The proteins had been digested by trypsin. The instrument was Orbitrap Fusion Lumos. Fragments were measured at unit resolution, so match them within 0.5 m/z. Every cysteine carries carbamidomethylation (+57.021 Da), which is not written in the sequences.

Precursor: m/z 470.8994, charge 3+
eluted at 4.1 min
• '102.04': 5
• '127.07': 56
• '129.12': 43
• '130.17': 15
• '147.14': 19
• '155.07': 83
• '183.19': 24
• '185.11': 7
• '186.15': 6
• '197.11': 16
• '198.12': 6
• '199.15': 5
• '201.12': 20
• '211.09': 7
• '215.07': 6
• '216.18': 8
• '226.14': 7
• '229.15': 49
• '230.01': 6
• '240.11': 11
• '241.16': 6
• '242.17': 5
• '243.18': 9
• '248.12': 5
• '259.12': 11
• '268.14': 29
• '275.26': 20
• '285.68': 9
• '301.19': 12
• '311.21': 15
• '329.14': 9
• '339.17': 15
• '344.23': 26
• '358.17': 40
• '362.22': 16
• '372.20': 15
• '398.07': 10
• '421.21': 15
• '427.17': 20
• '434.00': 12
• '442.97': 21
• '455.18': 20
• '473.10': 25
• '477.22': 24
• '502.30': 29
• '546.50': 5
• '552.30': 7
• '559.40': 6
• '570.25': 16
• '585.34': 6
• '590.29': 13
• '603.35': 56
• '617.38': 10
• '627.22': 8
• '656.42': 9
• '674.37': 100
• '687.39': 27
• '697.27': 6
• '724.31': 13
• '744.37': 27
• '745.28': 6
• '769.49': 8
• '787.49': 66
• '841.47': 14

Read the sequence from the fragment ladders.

Precursor neutral mass is 1409.676 Da (m/z 470.8994, charge state 3+).

Start at 19.018 (water plus a proton) and follow the y series from the C-terminus:
y1 147.14: +128.12 = K/Q
y2 248.12: +100.98 = T
y3 362.22: +114.10 = N
y4 477.22: +115.00 = D
y5 590.29: +113.07 = L/I
y6 687.39: +97.10 = P
y7 744.37: +56.98 = G
y8 841.47: +97.10 = P
From the last y ion to the intact peptide (MH+): 569.21 = a gap (residues unknown)

b series, N-terminal end first, starting from the mass of a proton (1.007):
b2 186.15: +185.14 = a gap, perhaps A + N, or G + K/Q
b3 301.19: +115.04 = D
b4 358.17: +56.98 = G
b5 473.10: +114.93 = D
b6 570.25: +97.15 = P
b8 724.31: +154.06 = a gap, perhaps G + P

That gives [185.14]DGDPPGPLDNT(K/Q); these steps do not settle the rest. Each L may be isoleucine.

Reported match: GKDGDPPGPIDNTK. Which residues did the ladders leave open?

- GK: calculated 185.116, observed 185.14
Calculated mass 1409.679 Da; observed 1409.676 Da.

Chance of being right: 0.99
Ions assigned: 129.12 is y1-H2O, 147.14 is y1, 186.15 is b2, 248.12 is y2, 285.68 is b6 2+, 301.19 is b3, 344.23 is y3-H2O or y6 2+, 358.17 is b4, 362.22 is y3, 421.21 is y8 2+, 455.18 is b5-H2O, 473.10 is b5, 477.22 is y4, 552.30 is b6-H2O, 570.25 is b6, 590.29 is y5, 687.39 is y6, 724.31 is b8, 744.37 is y7, 745.28 is y7 isotope, 841.47 is y8